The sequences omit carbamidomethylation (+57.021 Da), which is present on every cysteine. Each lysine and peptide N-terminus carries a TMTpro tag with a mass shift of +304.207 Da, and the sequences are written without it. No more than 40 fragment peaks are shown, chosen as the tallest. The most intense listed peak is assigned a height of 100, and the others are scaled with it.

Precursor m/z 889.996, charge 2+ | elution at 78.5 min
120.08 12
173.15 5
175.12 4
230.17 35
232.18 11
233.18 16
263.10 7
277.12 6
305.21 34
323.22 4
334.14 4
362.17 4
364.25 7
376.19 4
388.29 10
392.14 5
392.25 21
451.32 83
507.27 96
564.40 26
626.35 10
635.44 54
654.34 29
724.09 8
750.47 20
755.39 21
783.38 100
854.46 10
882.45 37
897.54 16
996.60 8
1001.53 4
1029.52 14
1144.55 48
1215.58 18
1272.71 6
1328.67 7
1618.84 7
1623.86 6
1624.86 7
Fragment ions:
120.08 → imm(F)
263.10 → int(DF)
277.12 → int(FE)
305.21 → cleaved tag
334.14 → int(FDA)
362.17 → int(VFD)
364.25 → a1
376.19 → int(FEV)
392.14 → int(DFE)
392.25 → b1
451.32 → y1
507.27 → b2
564.40 → y2
626.35 → a3
635.44 → y3
654.34 → b3
750.47 → y4
755.39 → a4
783.38 → b4
854.46 → a5
882.45 → b5
897.54 → y5
996.60 → y6
1001.53 → a6
1029.52 → b6
1144.55 → b7
1215.58 → b8
1272.71 → y8
1328.67 → b9
ID: SDFEVFDALK, 99%
Mods: only the fixed ones; Monoisotopic mass: 1777.9747 Da; Bond coverage: 9 of 9; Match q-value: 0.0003; Order not fixed by the main ion series: none

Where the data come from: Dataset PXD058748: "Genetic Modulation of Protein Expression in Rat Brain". Species: Rattus norvegicus. Sample conditions: material: whole brain. Protease used: trypsin. Instrument and fragmentation method: Orbitrap Fusion, HCD.